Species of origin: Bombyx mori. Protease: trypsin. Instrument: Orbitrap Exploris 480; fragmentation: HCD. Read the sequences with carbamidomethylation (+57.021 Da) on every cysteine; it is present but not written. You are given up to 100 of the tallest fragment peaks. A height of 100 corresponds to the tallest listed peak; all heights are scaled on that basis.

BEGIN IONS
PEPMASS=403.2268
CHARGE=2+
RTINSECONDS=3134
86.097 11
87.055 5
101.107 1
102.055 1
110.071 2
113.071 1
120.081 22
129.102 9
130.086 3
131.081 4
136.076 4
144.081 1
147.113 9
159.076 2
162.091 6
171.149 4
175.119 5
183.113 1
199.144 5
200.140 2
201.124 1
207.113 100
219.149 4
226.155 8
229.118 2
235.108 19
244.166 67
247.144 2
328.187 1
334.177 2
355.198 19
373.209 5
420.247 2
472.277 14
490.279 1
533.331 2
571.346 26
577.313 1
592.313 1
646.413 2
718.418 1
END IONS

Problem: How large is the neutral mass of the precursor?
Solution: In daltons, 804.439, from (m/z − 1.00728) × 2.

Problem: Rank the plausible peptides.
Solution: SFVVEPK (very strong)

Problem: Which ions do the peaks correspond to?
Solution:
ion	m/z
immonium K	101.107
immonium E	102.055
immonium F	120.081
y1-18	129.102
y1-17	130.086
y1	147.113
VV-28 internal	171.149
VV internal	199.144
VE-28 internal	201.124
a2	207.113
FV-28 internal	219.149
y2-18	226.155
VE internal	229.118
b2	235.108
y2	244.166
FV internal	247.144
VVE internal	328.187
b3	334.177
y3-18	355.198
y3	373.209
y4	472.277
y5	571.346
y6	718.418

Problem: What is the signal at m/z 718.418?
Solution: The signal at m/z 718.418 corresponds to y6, namely the last 6 residues (FVVEPK), charge 1+.

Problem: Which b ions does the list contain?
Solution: b2 and b3.

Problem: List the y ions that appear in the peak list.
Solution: y1, y2, y3, y4, y5 and y6.

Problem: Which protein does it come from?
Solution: VMP30.1 (VMP30.1, I0E0A1), residues 46 to 52.